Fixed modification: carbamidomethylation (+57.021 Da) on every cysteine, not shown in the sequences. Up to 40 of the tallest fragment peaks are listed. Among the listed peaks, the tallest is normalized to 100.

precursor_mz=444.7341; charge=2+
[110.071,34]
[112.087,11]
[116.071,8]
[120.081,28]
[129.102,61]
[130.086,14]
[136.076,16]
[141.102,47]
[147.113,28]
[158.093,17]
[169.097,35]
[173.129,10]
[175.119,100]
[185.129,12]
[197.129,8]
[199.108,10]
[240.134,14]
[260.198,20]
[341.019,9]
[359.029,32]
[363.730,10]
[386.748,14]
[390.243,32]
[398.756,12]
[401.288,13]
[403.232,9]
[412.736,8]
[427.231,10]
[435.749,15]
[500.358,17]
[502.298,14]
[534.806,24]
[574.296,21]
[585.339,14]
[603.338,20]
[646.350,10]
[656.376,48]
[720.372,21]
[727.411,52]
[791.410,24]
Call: PAAM[Oxidation]VLDR [99%]
Modified residues: oxidation on M4
Molecular formula: C37H65N11O12S
Theoretical neutral mass: 887.4535 Da
Explained intensity: 46%
Backbone bonds with an ion: 6 of 7
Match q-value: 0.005
Taxon: Homo sapiens
Precursor neutral mass: 887.454 Da
Order not fixed by the main ion series: L6-D7
Annotation:
  112.087 imm. R-NH3
  141.102 a2
  158.093 y1-NH3
  169.097 b2
  175.119 y1
  240.134 b3
  403.232 y3
  412.736 p-CH4SO++
  502.298 y4
  585.339 y5-CH4SO
  656.376 y6-CH4SO
  720.372 y6
  727.411 y7-CH4SO
  791.410 y7

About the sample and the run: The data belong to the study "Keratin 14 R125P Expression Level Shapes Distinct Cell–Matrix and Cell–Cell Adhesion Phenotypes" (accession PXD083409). This one is from Homo sapiens. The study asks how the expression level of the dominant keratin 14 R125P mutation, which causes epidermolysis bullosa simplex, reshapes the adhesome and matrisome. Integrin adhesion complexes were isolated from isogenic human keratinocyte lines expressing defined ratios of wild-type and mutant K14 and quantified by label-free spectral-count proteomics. Experimental condition: material: integrin adhesion complexes from keratinocytes; time: 72 h culture; extract: DTBP-crosslinked integrin adhesion complex isolation, in-gel trypsin digestion. Digestion enzyme: trypsin. Instrument for these spectra: Q Exactive HF.